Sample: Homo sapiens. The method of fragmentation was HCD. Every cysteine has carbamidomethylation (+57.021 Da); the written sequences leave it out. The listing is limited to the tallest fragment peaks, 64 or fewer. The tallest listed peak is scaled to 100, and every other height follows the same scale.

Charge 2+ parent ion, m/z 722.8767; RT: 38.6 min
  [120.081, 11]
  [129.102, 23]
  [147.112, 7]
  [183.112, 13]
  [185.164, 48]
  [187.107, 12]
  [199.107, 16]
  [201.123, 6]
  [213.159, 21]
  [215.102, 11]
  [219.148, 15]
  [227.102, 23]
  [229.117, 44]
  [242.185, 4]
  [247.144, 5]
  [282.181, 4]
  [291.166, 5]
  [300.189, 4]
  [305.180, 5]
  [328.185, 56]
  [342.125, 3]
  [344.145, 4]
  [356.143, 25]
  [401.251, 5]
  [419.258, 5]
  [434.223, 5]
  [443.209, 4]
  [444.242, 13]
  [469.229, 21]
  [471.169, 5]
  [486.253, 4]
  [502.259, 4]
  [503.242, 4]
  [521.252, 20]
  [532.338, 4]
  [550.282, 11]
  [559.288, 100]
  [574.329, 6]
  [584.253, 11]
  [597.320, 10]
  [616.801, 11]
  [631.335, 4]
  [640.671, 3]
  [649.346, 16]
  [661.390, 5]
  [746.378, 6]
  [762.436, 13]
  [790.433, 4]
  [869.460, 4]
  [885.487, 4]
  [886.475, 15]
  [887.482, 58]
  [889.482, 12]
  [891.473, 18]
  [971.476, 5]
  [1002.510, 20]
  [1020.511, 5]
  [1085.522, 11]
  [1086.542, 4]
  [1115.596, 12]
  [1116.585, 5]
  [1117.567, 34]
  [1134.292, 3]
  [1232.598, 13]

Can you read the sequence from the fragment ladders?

At charge 2+, a precursor m/z of 722.8767 gives a neutral mass of 1443.739 Da.

y ladder (C-terminus first), start = water + proton (19.018):
y1 147.112: +128.094 = K
y3 305.180: +158.068 = a gap, perhaps A + S, or G + T
y4 434.223: +129.043 = E
y5 521.252: +87.029 = S
y6 649.346: +128.094 = K
y7 762.436: +113.090 = L/I
y8 891.473: +129.037 = E
y9 1020.511: +129.038 = E
y10 1117.567: +97.056 = P
y11 1232.598: +115.031 = D
Delta (MH+ - last y): 212.15 = a gap, perhaps L/I + V

From the N-terminus, the b series, with one proton (1.007) as its origin:
b2 213.159: +212.152 = a gap, perhaps L/I + V
b3 328.185: +115.026 = D

That gives [212.152]DPEELKSE[158.068]K; these steps do not settle the rest. L = Leu or Ile.

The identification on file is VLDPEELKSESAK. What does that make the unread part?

VL weighs 212.152, for the gap of 212.152.
SA weighs 158.069, for the gap of 158.068.
The peptide's calculated mass is 1443.746 Da.

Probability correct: 99%
Ions assigned:
mz,ion
147.112,y1+
305.180,y3+
434.223,y4+
521.252,y5+
649.346,y6+
762.436,y7+
891.473,y8+
1020.511,y9+
1117.567,y10+
559.288,y10++
1232.598,y11+
616.801,y11++
213.159,b2+
328.185,b3+
129.102,y1-H2O+
201.123,y2-NH3+
503.242,y5-H2O+
631.335,y6-H2O+
1002.510,y9-H2O+
550.282,y10-H2O++
185.164,a2+
300.189,a3+
199.107,int(PE-CO)
227.102,int(PE)
229.117,int(LD)
242.185,int(LK)
356.143,int(PEE)
469.229,int(PEEL)
471.169,int(DPEE)
597.320,int(PEELK)